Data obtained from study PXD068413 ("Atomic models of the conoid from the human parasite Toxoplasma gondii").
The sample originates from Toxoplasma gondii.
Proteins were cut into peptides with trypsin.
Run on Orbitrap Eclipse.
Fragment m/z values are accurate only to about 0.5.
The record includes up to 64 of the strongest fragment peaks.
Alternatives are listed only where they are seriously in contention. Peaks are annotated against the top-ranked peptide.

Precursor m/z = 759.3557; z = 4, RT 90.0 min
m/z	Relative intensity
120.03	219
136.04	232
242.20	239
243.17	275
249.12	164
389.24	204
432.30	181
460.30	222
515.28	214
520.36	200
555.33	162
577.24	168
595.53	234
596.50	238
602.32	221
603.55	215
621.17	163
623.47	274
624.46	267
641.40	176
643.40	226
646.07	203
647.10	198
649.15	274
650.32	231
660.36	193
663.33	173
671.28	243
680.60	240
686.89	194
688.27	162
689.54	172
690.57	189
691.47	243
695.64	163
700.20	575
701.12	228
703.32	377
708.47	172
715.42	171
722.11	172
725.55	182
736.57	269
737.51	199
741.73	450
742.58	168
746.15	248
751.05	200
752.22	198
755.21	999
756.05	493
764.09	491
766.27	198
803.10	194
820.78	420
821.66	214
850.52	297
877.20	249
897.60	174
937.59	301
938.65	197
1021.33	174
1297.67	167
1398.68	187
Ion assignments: 515.28 is y4 | 602.32 is y5 | 703.32 is y6 | 850.52 is y7 | 937.59 is y8 | 1297.67 is y12 | 1398.68 is y13 | 700.20 is y13^2+ | 764.09 is y14^2+ | 820.78 is y15^2+ | 877.20 is y16^2+ | 1021.33 is y18^2+ | 242.20 is b3 | 389.24 is b4 | 460.30 is b5 | 623.47 is b6 | 736.57 is b7 | 746.15 is b13-H2O^2+ | 938.65 is y8 M+1
Putative peptide: AGIFAYLEEQC(+57.02)LIQTGSSESFTSAC(+57.02)HK
Est. probability: 99%
Modified residues: carbamidomethylation on C11 and carbamidomethylation on C25; Elemental formula: C131H200N34O45S2; Intensity explained: 34%; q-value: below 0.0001; From protein: Myosin H (TGME49_243250, A0A125YQD4); Taxon: Toxoplasma gondii